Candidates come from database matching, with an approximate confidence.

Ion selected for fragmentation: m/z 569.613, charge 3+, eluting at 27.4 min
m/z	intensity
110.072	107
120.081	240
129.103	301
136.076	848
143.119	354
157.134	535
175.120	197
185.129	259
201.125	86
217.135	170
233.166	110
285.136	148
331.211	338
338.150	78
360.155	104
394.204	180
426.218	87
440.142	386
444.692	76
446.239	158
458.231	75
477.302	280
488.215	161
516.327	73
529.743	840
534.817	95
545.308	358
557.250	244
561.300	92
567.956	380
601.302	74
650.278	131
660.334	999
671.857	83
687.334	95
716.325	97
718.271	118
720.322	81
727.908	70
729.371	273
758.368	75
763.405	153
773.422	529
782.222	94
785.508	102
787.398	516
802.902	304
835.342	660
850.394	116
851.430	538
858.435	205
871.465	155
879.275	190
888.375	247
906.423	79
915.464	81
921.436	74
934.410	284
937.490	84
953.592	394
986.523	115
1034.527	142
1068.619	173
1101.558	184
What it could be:
1. HFTNGYDVIDVDGVR	confident
PTMs: none
Calculated mass: 1705.8060 Da
Explained intensity: 34%
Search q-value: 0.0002
Protein match: Phosphomannomutase (C3Y92_12555, A0A4P6HLJ6)
Measured neutral mass: 1705.817 Da
Order not shown by the fragments: H1-F2, T3-G5, Y6-D7, G13-V14
Fragment matches:
ion	m/z
y1	175.120
y3	331.211
y4	446.239
y5	545.308
y6	660.334
y7	773.422
b2	285.136
b5	557.250
b7	835.342
b8	934.410
immonium H	110.072
immonium F	120.081
immonium Y	136.076

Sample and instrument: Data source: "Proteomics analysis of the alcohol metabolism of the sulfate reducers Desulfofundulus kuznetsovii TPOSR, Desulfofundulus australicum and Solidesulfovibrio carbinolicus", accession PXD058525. Sample conditions: material: cells; genotype: wild type; treatment: electron donor: methanol; dose: 20 mM; medium: sulfate basal medium with cobalt and vitamin B12; time: mid-exponential phase. The digest was prepared with trypsin. Instrument = Orbitrap Exploris 480; fragmentation = HCD.